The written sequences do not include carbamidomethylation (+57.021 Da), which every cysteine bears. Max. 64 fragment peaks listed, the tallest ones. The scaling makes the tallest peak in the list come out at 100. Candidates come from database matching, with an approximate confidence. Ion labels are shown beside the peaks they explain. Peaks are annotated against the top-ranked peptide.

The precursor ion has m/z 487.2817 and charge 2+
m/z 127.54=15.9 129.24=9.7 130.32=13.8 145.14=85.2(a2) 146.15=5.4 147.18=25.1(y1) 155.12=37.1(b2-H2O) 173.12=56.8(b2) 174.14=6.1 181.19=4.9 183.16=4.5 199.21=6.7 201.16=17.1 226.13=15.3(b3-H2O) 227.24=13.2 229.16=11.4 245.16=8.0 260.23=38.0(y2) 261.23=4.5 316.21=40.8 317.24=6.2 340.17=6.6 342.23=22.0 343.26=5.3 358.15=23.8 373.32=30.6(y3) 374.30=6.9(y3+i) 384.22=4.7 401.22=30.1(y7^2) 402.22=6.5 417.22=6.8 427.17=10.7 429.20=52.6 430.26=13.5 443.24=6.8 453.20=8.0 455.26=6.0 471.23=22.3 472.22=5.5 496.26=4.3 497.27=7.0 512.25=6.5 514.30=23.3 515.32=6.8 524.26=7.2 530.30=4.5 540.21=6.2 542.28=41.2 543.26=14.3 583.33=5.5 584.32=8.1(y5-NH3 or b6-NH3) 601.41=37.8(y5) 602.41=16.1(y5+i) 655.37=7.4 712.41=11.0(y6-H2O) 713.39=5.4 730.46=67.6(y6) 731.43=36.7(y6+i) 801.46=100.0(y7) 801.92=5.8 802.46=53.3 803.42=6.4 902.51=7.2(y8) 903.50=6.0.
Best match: ATAEDILIK, 99%
Modifications: none; Theoretical neutral mass: 972.5492 Da; Intensity explained: 51%; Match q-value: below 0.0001; Protein: Uncharacterized protein (Tery_1943, Q113X7); Measured neutral mass: 972.549 Da; Order not shown by the fragments: D5-I6

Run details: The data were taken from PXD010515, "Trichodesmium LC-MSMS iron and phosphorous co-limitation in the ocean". The sample comes from Trichodesmium erythraeum IMS101. Proteolysis: trypsin. The data come from Orbitrap Fusion. Fragment tolerance: 0.5 m/z.